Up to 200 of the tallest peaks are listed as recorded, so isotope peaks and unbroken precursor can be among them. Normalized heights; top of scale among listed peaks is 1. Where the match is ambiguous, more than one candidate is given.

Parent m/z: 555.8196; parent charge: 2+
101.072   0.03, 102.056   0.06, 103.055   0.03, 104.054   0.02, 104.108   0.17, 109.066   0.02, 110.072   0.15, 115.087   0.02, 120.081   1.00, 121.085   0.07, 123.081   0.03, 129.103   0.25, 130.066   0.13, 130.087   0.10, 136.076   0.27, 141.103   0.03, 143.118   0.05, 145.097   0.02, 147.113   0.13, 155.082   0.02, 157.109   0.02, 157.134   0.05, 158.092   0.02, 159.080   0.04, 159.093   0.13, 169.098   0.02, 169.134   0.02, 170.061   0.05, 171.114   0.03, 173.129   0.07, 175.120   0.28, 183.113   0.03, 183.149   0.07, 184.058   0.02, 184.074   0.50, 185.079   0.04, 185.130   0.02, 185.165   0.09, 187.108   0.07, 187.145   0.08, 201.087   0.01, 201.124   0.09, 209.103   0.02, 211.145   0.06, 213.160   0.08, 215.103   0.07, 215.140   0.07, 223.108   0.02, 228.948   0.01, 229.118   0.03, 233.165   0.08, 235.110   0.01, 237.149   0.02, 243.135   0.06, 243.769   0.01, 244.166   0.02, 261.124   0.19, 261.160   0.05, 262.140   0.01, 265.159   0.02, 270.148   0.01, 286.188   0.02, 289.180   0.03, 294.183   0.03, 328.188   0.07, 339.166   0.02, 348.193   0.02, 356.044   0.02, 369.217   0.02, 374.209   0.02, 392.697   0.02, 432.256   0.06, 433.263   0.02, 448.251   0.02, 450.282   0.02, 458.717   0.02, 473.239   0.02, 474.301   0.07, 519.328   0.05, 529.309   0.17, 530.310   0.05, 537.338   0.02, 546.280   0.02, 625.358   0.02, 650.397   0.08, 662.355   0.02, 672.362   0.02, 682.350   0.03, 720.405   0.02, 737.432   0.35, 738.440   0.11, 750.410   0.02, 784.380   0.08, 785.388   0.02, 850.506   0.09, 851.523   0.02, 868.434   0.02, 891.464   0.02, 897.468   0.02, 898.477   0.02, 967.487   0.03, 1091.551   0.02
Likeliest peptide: [Acetyl]-AFLSSIFKR
Match confidence: high, 99%
Elemental formula: C53H83N13O13
Calculated monoisotopic mass: 1109.6233 Da
Explained intensity: 33%
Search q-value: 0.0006
Source protein: Uncharacterized protein (NCU00537, Q7SDK7)
Position in protein: 2-10
Species: Neurospora crassa
Residues whose order the peaks leave open: A1-F2, S5-I6, F7-K8
Peak identities: 120.081 [imm. F] | 737.432 [y6] | 175.120 [y1] | 261.124 [b2] | 738.440 [y6 M+1] | 850.506 [y7] | 650.397 [y5] | 121.085 [imm. F M+1] | 158.092 [y1-NH3] | 450.282 [y3] | 374.209 [b3] | 369.217 [y6^2] | 286.188 [y2-NH3] | 720.405 [y6-NH3] | 348.193 [FLS internal] | 157.109 [y1-H2O]

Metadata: Source organism: Neurospora crassa. Sample details: strain: FGSC 2489; genotype: wild type; medium: Vogel's salts, pre-grown on 2% sucrose; treatment: D-xylose; dose: 2 mM; time: 2 minute. Enzymatic digestion was performed using trypsin. Analysis was carried out on Q Exactive.